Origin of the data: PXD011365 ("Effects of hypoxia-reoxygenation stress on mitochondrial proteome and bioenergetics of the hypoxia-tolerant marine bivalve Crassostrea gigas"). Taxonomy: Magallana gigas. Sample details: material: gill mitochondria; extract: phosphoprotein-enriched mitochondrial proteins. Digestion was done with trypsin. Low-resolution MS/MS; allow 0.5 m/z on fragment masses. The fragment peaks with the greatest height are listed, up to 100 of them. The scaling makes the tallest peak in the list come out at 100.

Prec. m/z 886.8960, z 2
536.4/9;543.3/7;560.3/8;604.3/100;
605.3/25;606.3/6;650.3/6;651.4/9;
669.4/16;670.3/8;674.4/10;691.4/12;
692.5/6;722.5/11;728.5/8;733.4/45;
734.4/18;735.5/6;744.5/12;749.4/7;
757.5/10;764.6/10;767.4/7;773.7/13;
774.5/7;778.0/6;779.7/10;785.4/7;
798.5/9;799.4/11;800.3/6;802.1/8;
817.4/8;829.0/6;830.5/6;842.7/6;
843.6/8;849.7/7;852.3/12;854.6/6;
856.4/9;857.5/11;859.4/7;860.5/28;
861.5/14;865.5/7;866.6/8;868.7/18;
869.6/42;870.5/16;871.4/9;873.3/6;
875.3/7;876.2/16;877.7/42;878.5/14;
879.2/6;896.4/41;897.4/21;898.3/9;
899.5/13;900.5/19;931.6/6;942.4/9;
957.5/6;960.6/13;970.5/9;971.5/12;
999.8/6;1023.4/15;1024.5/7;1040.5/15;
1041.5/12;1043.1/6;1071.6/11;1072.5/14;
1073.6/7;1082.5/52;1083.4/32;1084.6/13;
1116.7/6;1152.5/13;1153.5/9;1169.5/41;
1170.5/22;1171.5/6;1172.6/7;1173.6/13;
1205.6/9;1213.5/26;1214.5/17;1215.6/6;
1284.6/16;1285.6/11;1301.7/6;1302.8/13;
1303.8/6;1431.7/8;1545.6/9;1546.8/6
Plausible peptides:
1) VQNFAMWYEPGSGMR (99%)
Formula: C79H113N21O22S2 | Error: -2.0 ppm | Bond coverage: 8 of 14 | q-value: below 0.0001
Annotation: 604.3 (y6) | 733.4 (y7) | 896.4 (y8) | 1082.5 (y9) | 1213.5 (y10) | 1284.6 (y11) | 1431.7 (y12) | 1545.6 (y13) | 560.3 (b5) | 691.4 (b6) | 1040.5 (b8) | 1169.5 (b9) | 543.3 (b5-NH3) | 674.4 (b6-NH3) | 859.4 (b7-H2O) | 1023.4 (b8-NH3) | 1152.5 (b9-NH3) | 877.7 (prec-H2O 2+) | 605.3 (y6 isotope) | 692.5 (b6 isotope) | 734.4 (y7 isotope) | 897.4 (y8 isotope) | 1024.5 (b8-NH3 isotope) | 1083.4 (y9 isotope) | 1153.5 (b9-NH3 isotope) | 1170.5 (b9 isotope) | 1214.5 (y10 isotope) | 1285.6 (y11 isotope) | 1546.8 (y13 isotope)